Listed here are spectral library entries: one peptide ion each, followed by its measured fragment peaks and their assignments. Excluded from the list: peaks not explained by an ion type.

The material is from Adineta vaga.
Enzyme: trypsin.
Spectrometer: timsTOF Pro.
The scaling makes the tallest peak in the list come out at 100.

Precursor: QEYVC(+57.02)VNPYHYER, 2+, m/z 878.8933
BEGIN PEAKS
<258.108, 13> "b_2"
<404.152, 13> "b_3-NH3"
<421.172, 19> "b_3"
<467.226, 14> "y_3"
<474.238, 6> "VNPY internal"
<492.248, 4> "a_4"
<502.236, 7> "b_4-H2O"
<503.216, 8> "b_4-NH3"
<520.244, 13> "b_4"
<604.285, 11> "y_4"
<619.277, 10> "y_9^2"
<668.813, 9> "y_10^2"
<680.276, 6> "b_5"
<750.338, 15> "y_11^2"
<767.344, 9> "y_5"
<779.334, 8> "b_6"
<814.859, 5> "y_12^2"
<847.375, 5> "y_6-NH3"
<864.403, 53> "y_6"
<869.887, 32> "parent-H2O^2"
<870.382, 100> "parent-NH3^2"
<893.384, 12> "b_7"
<978.440, 26> "y_7"
<1077.516, 10> "y_8"
<1237.537, 18> "y_9"
END PEAKS
Certainty: very high, 99%

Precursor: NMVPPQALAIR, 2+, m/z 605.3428
BEGIN PEAKS
<246.089, 3> "b_2"
<328.132, 3> "b_3-NH3"
<345.160, 16> "b_3"
<384.739, 6> "y_7^2"
<433.268, 26> "y_8^2"
<543.361, 2> "y_5"
<578.331, 5> "PPQALA internal"
<671.418, 6> "y_6"
<768.474, 17> "y_7"
<848.503, 5> "y_8-NH3"
<865.525, 100> "y_8"
<964.597, 6> "y_9"
END PEAKS
Certainty: very high, 99%